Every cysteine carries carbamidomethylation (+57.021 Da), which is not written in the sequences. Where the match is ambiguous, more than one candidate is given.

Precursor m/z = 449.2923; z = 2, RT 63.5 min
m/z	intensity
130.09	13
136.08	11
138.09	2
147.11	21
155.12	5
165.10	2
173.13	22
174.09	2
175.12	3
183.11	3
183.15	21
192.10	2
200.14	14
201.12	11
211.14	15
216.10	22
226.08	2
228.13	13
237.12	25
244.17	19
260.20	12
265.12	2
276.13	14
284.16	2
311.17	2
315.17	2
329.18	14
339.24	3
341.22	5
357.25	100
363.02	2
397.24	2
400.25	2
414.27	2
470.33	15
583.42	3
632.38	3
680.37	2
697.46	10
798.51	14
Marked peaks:
mz,ion
130.09,y1-NH3
147.11,y1
173.13,a2
183.11,b2-H2O
183.15,internal IP-CO
200.14,internal NI-CO
201.12,b2
211.14,internal IP
216.10,internal TN
228.13,internal NI
260.20,y2
311.17,internal TNI-H2O
315.17,b3
329.18,internal TNI
339.24,y3-H2O
341.22,internal NII
357.25,y3
470.33,y4
583.42,y5
697.46,y6
798.51,y7
Putative IDs:
  VTNIIPLK [high]
Mass error: +0.6 ppm; Intensity explained: 76%; Cleavages seen: 7 of 7; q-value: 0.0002; Protein: Coatomer subunit delta (KK1_021893, A0A151TMI2); Position in protein: 502-509; Organism: Cajanus cajan; Order not fixed by the main ion series: none

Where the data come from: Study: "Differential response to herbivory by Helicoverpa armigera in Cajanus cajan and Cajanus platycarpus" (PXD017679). Sample organism: Cajanus cajan. Conditions of this sample: material: leaf. Protease: trypsin. Recorded on Q Exactive HF.